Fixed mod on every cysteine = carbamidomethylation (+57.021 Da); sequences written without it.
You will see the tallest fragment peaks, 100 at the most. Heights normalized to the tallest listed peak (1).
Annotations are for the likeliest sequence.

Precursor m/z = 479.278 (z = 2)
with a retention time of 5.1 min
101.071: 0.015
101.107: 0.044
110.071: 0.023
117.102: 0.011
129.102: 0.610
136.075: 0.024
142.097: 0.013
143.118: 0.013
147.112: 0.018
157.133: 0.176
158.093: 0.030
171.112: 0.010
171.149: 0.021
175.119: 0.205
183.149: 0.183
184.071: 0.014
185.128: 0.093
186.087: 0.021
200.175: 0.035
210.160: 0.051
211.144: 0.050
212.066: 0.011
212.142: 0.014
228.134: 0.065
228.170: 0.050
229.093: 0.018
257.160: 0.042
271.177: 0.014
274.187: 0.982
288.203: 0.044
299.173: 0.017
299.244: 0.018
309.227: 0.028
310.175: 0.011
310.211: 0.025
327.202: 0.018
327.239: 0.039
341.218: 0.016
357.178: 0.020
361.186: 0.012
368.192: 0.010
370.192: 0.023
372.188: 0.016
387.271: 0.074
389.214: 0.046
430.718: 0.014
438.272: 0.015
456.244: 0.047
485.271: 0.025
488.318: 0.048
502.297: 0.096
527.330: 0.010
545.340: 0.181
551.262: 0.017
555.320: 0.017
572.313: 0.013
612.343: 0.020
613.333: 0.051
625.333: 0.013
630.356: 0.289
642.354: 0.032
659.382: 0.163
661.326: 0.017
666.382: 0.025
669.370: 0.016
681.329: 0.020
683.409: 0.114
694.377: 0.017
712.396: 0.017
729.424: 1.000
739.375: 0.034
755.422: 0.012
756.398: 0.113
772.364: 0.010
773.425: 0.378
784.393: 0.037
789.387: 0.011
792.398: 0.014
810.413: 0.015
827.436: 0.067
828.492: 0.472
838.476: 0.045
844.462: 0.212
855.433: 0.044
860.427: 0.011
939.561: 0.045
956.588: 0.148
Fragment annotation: y1 175.119, y2 288.203, y3 387.271, y4 488.318, y5 545.340, y6 659.382, y7 773.425, y8 844.462, b2 185.128, b3 299.173, y1-NH3 158.093, y5-H2O 527.330, y6-NH3 642.354, y7-H2O 755.422, y7-NH3 756.398, y8-NH3 827.436, a2 157.133, a3 271.177, internal-NGTV 372.188
Sequences that fit:
  LANNGTVLR - 0.99
PTMs: none | Chemical formula: C40H72N14O13 | Calculated mass: 956.5403 Da | Explained intensity: 26% | Bonds covered: 8 of 8 | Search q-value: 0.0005 | Residues the ladder does not order: none

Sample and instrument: Conditions of this sample: material: cells. Enzymatic digestion was performed using trypsin. Note that the instrument was Orbitrap Fusion Lumos.